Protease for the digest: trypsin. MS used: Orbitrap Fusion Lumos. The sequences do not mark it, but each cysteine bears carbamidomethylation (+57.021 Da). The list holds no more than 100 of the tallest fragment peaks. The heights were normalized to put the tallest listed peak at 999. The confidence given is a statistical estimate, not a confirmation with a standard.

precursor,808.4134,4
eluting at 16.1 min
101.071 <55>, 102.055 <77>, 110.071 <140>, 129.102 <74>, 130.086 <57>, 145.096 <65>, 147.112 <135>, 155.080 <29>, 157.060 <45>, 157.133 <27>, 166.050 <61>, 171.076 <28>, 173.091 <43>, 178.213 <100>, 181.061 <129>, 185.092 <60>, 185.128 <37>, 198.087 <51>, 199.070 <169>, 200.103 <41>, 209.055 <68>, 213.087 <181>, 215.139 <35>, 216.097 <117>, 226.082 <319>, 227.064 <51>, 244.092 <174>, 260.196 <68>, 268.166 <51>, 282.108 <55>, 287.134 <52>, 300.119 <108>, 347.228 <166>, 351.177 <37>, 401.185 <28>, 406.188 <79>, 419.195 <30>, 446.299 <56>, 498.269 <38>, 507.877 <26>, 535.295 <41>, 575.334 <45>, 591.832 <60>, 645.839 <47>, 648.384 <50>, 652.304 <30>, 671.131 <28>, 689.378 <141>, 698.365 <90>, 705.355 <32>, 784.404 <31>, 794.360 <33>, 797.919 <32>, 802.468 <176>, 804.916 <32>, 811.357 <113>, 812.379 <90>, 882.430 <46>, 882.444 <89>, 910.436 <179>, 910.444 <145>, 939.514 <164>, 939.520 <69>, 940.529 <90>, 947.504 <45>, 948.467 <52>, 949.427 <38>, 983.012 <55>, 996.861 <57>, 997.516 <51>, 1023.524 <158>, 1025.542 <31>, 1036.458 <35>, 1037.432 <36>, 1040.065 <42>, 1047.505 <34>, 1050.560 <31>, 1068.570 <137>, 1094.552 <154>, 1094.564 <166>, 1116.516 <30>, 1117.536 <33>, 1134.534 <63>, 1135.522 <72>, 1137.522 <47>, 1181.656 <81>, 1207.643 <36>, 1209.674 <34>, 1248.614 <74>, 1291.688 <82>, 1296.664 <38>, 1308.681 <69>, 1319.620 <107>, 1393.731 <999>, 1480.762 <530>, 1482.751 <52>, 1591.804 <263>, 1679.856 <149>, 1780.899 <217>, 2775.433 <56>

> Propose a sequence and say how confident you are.
ENPDSFLNHVLALTAQSPDIEHLNEVSLK (firm)

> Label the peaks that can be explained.
Q immonium = 101.071 | a1+ = 102.055 | H immonium = 110.071 | y1-H2O+ = 129.102 | y1-NH3+ = 130.086 | int TA-CO = 145.096 | y1+ = 147.112 | int TA-H2O = 155.080 | int LA-CO = 157.133 | int TA = 173.091 | int SP = 185.092 | int LA = 185.128 | int AQ = 200.103 | int PD = 213.087 | y4-NH3++ = 215.139 | a2+ = 216.097 | b2-H2O+ = 226.082 | b2-NH3+ = 227.064 | b2+ = 244.092 | y2+ = 260.196 | int PDS-H2O = 282.108 | int AQS = 287.134 | int PDS = 300.119 | y3+ = 347.228 | int NHV = 351.177 | y4+ = 446.299 | y5+ = 575.334 | y6+ = 689.378 | int PDIEHL = 705.355 | y7+ = 802.468 | y14++ = 804.916 | y16-NH3++ = 882.444 | b17-H2O++ = 910.444 | y8+ = 939.520 | y17++ = 947.504 | y18++ = 983.012 | b9-H2O+ = 1036.458 | b9-NH3+ = 1037.432 | y9-H2O+ = 1050.560 | y9+ = 1068.570 | b10-H2O+ = 1135.522 | y10+ = 1181.656 | b11-H2O+ = 1248.614 | y11+ = 1296.664 | b12-H2O+ = 1319.620 | y12+ = 1393.731 | y13+ = 1480.762 | y14-NH3+ = 1591.804 | y15+ = 1679.856 | y16+ = 1780.899 | y25+ = 2775.433

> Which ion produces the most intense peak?
The identity of the m/z 1393.731 peak is y12+: the last 12 residues (PDIEHLNEVSLK), charge 1+.

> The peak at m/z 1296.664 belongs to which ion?
What appears at m/z 1296.664 is y11+, namely the last 11 residues (DIEHLNEVSLK), charge 1+.